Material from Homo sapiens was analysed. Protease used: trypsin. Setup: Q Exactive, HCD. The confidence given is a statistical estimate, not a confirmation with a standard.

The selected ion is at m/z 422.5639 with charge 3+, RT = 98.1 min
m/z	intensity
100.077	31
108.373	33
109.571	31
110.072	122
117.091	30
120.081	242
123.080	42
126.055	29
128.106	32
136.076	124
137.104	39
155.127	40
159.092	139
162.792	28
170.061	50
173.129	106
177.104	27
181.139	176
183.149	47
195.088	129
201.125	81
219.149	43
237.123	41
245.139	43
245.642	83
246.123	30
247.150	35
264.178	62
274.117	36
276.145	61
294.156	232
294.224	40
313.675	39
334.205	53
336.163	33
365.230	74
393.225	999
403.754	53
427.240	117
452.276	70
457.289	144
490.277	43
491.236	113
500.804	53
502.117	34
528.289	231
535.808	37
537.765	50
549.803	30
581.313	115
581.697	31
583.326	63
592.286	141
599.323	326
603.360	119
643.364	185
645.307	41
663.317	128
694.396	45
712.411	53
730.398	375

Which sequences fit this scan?
HGVVPLATYM(ox)R(+6)
How sure: 0.99
Competing matches: n/a

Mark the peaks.
181.14 y1; 491.24 y3; 246.12 y3++; 592.29 y4; 663.32 y5; 195.09 b2; 294.16 b3; 393.23 b4; 490.28 b5; 245.64 b5++; 603.36 b6; 264.18 y2-CH4SO; 427.24 y3-CH4SO; 528.29 y4-CH4SO; 599.32 y5-CH4SO; 645.31 y5-H2O; 712.41 y6-CH4SO; 276.15 b3-H2O; 365.23 a4; 110.07 H immonium; 136.08 Y immonium

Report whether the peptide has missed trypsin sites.
No.

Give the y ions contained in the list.
y1, y3, y4 and y5.

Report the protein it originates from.
Large ribosomal subunit protein eL21 (RPL21, P46778), residues 22 to 32.